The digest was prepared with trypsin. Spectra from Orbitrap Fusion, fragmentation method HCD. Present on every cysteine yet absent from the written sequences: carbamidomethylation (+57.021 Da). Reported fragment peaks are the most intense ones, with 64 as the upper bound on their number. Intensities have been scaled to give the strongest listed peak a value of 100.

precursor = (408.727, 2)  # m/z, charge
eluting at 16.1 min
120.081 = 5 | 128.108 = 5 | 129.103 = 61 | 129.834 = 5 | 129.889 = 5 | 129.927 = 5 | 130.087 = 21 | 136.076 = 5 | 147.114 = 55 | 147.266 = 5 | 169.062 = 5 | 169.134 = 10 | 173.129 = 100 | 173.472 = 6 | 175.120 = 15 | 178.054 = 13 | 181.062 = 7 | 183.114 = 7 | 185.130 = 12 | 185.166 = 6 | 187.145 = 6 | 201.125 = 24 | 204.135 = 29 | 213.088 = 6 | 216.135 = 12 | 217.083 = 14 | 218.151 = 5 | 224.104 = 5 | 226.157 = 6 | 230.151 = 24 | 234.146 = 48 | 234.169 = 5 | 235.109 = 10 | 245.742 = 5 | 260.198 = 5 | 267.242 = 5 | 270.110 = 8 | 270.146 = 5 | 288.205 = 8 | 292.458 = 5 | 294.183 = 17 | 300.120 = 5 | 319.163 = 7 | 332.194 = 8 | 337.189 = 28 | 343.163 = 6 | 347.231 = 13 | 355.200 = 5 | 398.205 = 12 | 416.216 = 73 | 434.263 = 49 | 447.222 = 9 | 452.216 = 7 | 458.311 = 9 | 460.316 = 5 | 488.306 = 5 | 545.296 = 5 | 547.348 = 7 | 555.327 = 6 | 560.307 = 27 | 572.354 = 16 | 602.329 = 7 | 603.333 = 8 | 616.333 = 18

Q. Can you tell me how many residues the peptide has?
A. Length: 8 residues.

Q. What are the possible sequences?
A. TVSIPDGK (high, 98%)

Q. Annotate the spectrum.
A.
| m/z | ion |
|---|---|
| 129.103 | y1-H2O |
| 130.087 | y1-NH3 |
| 147.114 | y1 |
| 173.129 | a2 |
| 183.114 | b2-H2O |
| 201.125 | b2 |
| 204.135 | y2 |
| 270.110 | internal PDG |
| 270.146 | b3-H2O |
| 319.163 | y3 |
| 398.205 | y4-H2O |
| 416.216 | y4 |
| 616.333 | y6 |

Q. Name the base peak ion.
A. That peak, m/z 173.129, is a2: the first 2 residues (TV), charge 1+, minus CO.

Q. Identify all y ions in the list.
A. y1, y2, y3, y4 and y6.